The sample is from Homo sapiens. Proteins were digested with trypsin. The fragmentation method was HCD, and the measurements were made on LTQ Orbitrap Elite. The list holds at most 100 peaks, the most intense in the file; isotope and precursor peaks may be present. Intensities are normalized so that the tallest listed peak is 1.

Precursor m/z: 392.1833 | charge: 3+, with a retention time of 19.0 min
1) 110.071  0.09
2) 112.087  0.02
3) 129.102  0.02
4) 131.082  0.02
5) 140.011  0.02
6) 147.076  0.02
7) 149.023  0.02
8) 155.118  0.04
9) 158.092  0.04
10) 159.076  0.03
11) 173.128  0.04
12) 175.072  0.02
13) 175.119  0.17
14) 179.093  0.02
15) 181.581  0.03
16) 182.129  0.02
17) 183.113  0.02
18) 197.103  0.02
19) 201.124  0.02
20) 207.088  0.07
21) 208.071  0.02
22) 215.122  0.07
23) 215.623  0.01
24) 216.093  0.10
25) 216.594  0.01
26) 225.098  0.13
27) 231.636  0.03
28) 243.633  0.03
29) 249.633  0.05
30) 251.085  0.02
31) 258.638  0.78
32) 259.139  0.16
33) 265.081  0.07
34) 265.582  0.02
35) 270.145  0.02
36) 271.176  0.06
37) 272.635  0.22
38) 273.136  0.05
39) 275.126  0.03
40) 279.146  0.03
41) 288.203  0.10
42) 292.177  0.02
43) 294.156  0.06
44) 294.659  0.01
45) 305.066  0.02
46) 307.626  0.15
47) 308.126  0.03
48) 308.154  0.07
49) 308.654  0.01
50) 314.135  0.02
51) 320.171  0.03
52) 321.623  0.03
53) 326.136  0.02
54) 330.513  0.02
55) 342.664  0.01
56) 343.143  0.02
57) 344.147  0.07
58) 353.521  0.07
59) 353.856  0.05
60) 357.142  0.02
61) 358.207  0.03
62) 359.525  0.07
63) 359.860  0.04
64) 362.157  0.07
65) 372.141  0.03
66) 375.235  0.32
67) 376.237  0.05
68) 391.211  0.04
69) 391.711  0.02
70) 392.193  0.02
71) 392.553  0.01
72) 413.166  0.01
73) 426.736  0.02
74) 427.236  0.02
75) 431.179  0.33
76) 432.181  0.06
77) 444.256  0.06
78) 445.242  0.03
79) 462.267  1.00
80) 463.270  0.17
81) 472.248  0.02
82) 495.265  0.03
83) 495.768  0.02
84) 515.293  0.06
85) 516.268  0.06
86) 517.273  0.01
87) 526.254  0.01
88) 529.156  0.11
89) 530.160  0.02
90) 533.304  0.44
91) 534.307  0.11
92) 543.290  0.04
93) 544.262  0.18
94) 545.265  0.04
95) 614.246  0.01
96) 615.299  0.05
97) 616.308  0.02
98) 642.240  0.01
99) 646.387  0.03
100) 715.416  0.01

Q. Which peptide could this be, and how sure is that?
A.
1) SHHS(+79.97)LASSLR - 0.95

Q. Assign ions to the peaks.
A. 110.07 = imm. H; 112.09 = imm. R-NH3; 131.08 = internal AS-CO; 147.08 = internal SS-CO; 158.09 = y1-NH3; 159.08 = internal AS; 173.13 = internal SL-CO; 175.07 = internal SS; 175.12 = y1; 181.58 = b3^2+; 183.11 = internal SL-H2O; 197.10 = a2; 201.12 = internal SL; 207.09 = b2-H2O; 216.09 = b4-H3PO4^2+; 216.59 = b4-H3PO4^2+ isotope; 225.10 = b2; 231.64 = y4^2+; 265.08 = b4^2+; 265.58 = b4^2+ isotope; 271.18 = y2-NH3; 272.64 = b5-H3PO4^2+; 273.14 = b5-H3PO4^2+ isotope; 275.13 = internal HH; 288.20 = y2; 305.07 = internal HS(+79.97); 308.15 = b6-H3PO4^2+; 308.65 = b6-H3PO4^2+ isotope; 321.62 = b5^2+; 344.15 = b3-H2O; 357.14 = b6^2+; 358.21 = y3-NH3; 359.53 = p-H3PO4^3+; 359.86 = p-H3PO4^3+ isotope; 362.16 = b3; 375.24 = y3; 376.24 = y3 isotope; 426.74 = y8-H3PO4^2+; 431.18 = b4-H3PO4; 432.18 = b4-H3PO4 isotope; 444.26 = y4-H2O; 445.24 = y4-NH3; 462.27 = y4; 463.27 = y4 isotope; 495.27 = y9-H3PO4^2+; 495.77 = y9-H3PO4^2+ isotope; 515.29 = y5-H2O; 529.16 = b4; 530.16 = b4 isotope; 533.30 = y5; 534.31 = y5 isotope; 614.25 = a5; 615.30 = b6-H3PO4; 616.31 = b6-H3PO4 isotope; 642.24 = b5; 646.39 = y6; 715.42 = y7-H3PO4

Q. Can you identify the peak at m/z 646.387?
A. m/z 646.387 is assigned as y6, that is, the last 6 residues (LASSLR), charge 1+.